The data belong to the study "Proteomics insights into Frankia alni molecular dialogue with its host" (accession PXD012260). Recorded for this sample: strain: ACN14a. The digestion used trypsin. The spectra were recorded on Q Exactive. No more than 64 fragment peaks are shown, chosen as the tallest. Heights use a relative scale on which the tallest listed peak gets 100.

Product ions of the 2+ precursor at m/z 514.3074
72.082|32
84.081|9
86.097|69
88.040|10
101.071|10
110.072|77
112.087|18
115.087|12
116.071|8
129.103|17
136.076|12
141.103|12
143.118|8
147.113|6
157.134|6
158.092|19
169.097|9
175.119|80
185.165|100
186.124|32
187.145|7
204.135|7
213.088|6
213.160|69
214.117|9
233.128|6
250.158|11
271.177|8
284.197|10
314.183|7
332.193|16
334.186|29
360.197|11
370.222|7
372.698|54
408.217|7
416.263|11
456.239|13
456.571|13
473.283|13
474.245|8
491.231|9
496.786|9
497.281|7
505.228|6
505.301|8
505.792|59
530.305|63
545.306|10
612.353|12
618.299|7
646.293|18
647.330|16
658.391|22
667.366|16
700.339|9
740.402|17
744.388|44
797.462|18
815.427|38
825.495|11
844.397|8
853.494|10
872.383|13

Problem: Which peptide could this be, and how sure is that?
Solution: NVRLEQLR (prob. 0.90)

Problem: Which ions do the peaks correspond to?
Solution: 72.082 = Imm-V | 86.097 = Imm-L/I | 101.071 = Imm-Q | 112.087 = Imm-R-NH3 | 158.092 = y1-NH3 | 175.119 = y1 | 186.124 = a2 | 214.117 = b2 | 271.177 = y2-NH3 | 370.222 = b3 | 416.263 = y3 | 505.301 = prec-H2O++ | 505.792 = prec-NH3++ | 545.306 = y4 | 612.353 = b5 | 658.391 = y5 | 740.402 = b6 | 797.462 = y6-NH3 | 825.495 = a7 | 853.494 = b7
Probably co-isolated: VIAPDTVQGK, 2+, precursor 514.29. Ions: 147.113 = y1 | 204.135 = y2 | 213.160 = b2 | 284.197 = b3 | 332.193 = y3 | 744.388 = y7 | 815.427 = y8